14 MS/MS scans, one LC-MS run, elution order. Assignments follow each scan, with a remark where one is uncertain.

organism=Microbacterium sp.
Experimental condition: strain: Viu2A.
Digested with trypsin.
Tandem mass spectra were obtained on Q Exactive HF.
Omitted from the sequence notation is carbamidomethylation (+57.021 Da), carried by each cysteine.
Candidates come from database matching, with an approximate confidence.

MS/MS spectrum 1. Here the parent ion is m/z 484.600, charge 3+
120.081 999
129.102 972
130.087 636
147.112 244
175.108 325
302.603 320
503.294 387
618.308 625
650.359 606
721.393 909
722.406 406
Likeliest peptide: TTDKATLAFNNKK
P(correct): 90%
PTMs: none
Peak assignments:
y(1): 147.112
y(4): 503.294
y(5): 650.359
y(6): 721.393
b(6): 618.308
y(1)-H2O: 129.102
y(1)-NH3: 130.087
a(2): 175.108
imm F: 120.081

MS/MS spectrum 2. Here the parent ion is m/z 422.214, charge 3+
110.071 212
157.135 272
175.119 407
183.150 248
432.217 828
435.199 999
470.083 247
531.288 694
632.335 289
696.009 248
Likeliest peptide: RYDPTTVQER
P(correct): 99%
PTMs: none
Peak assignments:
y(1): 175.119
y(3): 432.217
y(4): 531.288
y(5): 632.335
b(3): 435.199

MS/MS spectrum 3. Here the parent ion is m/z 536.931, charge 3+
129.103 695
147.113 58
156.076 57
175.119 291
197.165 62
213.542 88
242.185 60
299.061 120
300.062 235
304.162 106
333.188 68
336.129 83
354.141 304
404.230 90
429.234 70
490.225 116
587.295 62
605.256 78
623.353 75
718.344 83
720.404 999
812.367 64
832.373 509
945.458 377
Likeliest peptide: KTYGHVSDGM[+15.9949]IASAR
P(correct): 90%
PTMs: oxidation on M10
Peak assignments:
y(1): 175.119
y(3): 333.188
y(4): 404.230
b(5): 587.295

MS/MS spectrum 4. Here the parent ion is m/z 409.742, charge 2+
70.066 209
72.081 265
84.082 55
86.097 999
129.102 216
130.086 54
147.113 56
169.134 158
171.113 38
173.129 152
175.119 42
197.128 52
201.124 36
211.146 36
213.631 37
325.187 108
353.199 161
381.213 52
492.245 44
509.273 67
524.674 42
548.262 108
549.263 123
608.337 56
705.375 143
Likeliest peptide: IPVQYAK
P(correct): 99%
PTMs: none
Peak assignments:
y(1): 147.113
y(3): 381.213
y(4): 509.273
y(5): 608.337
y(6)(2+): 353.199
b(2): 211.146
y(1)-H2O: 129.102
y(1)-NH3: 130.086
y(2)-NH3: 201.124
y(4)-NH3: 492.245
PV-CO internal: 169.134
PV internal: 197.128
PVQ internal: 325.187
imm P: 70.066
imm V: 72.081
imm K-NH3: 84.082
imm L/I: 86.097

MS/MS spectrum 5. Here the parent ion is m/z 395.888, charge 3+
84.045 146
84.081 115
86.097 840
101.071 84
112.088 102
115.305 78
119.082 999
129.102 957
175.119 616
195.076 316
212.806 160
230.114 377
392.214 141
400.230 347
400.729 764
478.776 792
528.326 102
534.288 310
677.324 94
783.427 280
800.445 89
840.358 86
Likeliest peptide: TQGVPFRPGAR
P(correct): 90%
PTMs: none
Peak assignments:
y(1): 175.119
y(4): 400.230
y(7): 800.445
y(7)(2+): 400.729
y(9)(2+): 478.776
b(2): 230.114
y(7)-NH3: 783.427
y(7)-NH3(2+): 392.214
y(10)-NH3(2+): 534.288
imm Q-NH3: 84.045
imm Q: 101.071
imm R-NH3: 112.088

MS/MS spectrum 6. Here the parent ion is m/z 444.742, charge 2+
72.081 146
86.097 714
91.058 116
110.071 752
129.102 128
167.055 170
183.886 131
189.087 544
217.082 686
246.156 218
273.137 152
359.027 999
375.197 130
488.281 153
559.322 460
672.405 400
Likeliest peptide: SEIALEAR
P(correct): 99%
PTMs: none
Peak assignments:
y(2): 246.156
y(3): 375.197
y(4): 488.281
y(5): 559.322
y(6): 672.405
b(2): 217.082
a(2): 189.087
imm L/I: 86.097

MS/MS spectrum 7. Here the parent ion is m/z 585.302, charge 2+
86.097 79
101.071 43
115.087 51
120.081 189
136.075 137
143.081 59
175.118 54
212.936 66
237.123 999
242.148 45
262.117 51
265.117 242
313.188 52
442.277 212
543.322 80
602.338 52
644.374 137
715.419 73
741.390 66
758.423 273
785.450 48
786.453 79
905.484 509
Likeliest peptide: TYFNTTPLGR
P(correct): 99%
PTMs: none
Peak assignments:
y(1): 175.118
y(4): 442.277
y(5): 543.322
y(6): 644.374
y(7): 758.423
y(8): 905.484
b(2): 265.117
y(7)-NH3: 741.390
a(2): 237.123
FN internal: 262.117
imm L/I: 86.097
imm F: 120.081
imm Y: 136.075

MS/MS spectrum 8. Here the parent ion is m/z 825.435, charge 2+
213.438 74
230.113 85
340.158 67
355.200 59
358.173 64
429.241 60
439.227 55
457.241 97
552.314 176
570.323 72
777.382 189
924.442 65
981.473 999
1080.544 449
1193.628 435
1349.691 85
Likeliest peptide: TGAAGVLVGFGGGAASTTR
P(correct): 90%
PTMs: none
Peak assignments:
y(9): 777.382
y(10): 924.442
y(11): 981.473
y(12): 1080.544
y(13): 1193.628
y(15): 1349.691
b(3): 230.113
b(5): 358.173
b(6): 457.241
b(7): 570.323
b(5)-H2O: 340.158
b(6)-H2O: 439.227
b(7)-H2O: 552.314

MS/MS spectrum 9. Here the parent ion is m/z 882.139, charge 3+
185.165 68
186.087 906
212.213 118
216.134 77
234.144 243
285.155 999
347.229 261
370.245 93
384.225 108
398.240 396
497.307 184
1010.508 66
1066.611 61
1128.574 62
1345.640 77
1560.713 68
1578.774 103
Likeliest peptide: GQVIVKPGSVTPHTDFEGTAYILSK
P(correct): 90%
PTMs: none
Peak assignments:
y(2): 234.144
y(3): 347.229
y(14): 1578.774
y(19)(2+): 1010.508
b(2): 186.087
b(3): 285.155
b(4): 398.240
b(5): 497.307
b(11): 1066.611
y(2)-H2O: 216.134
a(4): 370.245

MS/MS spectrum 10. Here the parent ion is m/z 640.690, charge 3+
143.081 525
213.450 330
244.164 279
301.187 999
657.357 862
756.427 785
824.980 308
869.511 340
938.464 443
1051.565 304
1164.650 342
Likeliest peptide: AAEDAGRPVAILVDLQGPK
P(correct): 90%
PTMs: none
Peak assignments:
y(2): 244.164
y(3): 301.187
y(6): 657.357
y(7): 756.427
y(8): 869.511
y(16)(2+): 824.980
b(2): 143.081
b(10): 938.464
b(11): 1051.565
b(12): 1164.650

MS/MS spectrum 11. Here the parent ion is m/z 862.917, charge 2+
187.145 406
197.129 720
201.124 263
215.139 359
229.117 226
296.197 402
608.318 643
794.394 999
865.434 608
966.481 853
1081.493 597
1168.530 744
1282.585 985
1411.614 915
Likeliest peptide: LTVENSDTAWTNAFR
P(correct): 99%
PTMs: none
Peak assignments:
y(5): 608.318
y(6): 794.394
y(7): 865.434
y(8): 966.481
y(9): 1081.493
y(10): 1168.530
y(11): 1282.585
y(12): 1411.614
b(2): 215.139
b(2)-H2O: 197.129
b(3)-H2O: 296.197
a(2): 187.145
TV internal: 201.124
VE internal: 229.117

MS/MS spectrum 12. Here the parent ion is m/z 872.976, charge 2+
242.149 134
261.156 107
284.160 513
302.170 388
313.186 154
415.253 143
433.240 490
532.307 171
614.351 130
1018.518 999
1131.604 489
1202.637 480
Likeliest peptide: TSILQAIGSGADVVTANK
P(correct): 90%
PTMs: none
Peak assignments:
y(2): 261.156
y(4): 433.240
y(5): 532.307
y(11): 1018.518
y(12): 1131.604
y(13): 1202.637
b(3): 302.170
b(4): 415.253
b(6): 614.351
b(3)-H2O: 284.160
LQ internal: 242.149
LQA internal: 313.186

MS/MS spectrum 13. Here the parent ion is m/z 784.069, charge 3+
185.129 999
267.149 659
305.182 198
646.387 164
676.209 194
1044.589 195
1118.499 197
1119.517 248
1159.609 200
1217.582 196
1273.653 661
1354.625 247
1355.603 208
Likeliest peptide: IAVDNGITLVHVSSDYVFDGTK
P(correct): 60%
Alternative assignments: something else, probability 40%
Peak assignments:
y(3): 305.182
y(10): 1118.499
y(11): 1217.582
y(12): 1354.625
b(2): 185.129

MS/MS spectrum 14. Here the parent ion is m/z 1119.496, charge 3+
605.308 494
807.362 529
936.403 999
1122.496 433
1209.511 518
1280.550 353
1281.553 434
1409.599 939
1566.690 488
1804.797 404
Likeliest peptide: TYTPNSYGAAGGPEADPAAGVEASWESDGELMR
P(correct): 90%
PTMs: none
Peak assignments:
y(5): 605.308
y(7): 807.362
y(8): 936.403
y(9): 1122.496
y(10): 1209.511
y(11): 1280.550
y(12): 1409.599
y(17): 1804.797
y(11) isotope: 1281.553